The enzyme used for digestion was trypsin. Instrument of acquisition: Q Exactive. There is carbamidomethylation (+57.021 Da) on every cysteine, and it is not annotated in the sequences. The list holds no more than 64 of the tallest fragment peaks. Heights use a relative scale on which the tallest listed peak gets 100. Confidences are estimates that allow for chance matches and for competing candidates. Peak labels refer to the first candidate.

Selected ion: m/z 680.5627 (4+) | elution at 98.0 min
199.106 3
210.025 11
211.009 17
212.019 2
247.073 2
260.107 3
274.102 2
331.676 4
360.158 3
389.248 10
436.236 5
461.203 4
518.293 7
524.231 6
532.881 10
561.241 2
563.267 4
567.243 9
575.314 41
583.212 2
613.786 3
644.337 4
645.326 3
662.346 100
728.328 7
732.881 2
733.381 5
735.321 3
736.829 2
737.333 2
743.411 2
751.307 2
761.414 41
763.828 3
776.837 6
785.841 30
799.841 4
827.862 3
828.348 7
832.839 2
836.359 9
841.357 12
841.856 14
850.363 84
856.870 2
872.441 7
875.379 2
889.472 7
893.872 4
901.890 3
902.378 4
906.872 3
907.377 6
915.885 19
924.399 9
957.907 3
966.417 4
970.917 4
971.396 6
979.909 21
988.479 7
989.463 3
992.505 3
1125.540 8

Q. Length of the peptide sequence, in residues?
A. 23 amino acid residues.

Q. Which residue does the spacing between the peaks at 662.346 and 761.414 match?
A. The gap comes to 99.068. The residue that fits is valine (V), residue mass 99.068.

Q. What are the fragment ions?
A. 662.346 [y(6)]; 850.363 [b(14)^2]; 761.414 [y(7)]; 575.314 [y(5)]; 785.841 [b(13)^2]; 979.909 [b(16)^2]; 915.885 [b(15)^2]; 841.856 [b(14)-NH3^2]; 841.357 [b(14)-H2O^2]; 389.248 [y(3)]; 567.243 [b(14)^3]; 1125.540 [b(9)]; 988.479 [b(8)]; 889.472 [y(8)]; 872.441 [y(8)-NH3]; 728.328 [b(12)^2]; 518.293 [y(4)]; 776.837 [b(13)-H2O^2]; 907.377 [b(15)-NH3^2]; 524.231 [b(13)^3]; 971.396 [b(16)-NH3^2]; 436.236 [y(8)-H2O^2]; 461.203 [b(4)]; 644.337 [y(6)-H2O]; 970.917 [b(16)-H2O^2]; 563.267 [b(9)^2]; 331.676 [y(6)^2]; 360.158 [internal-PFD]; 613.786 [b(10)^2]; 906.872 [b(15)-H2O^2]; 199.106 [b(2)]; 260.107 [internal-MQ]; 645.326 [y(6)-NH3]; 743.411 [y(7)-H2O]; 875.379 [b(7)]; 274.102 [internal-SGE]

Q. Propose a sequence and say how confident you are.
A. {"TPFDERELHTNDDEMQVSGETLR": "secure"}

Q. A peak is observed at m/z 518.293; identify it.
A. That's y(4) at m/z 518.293, in other words the last 4 residues (ETLR), charge 1+.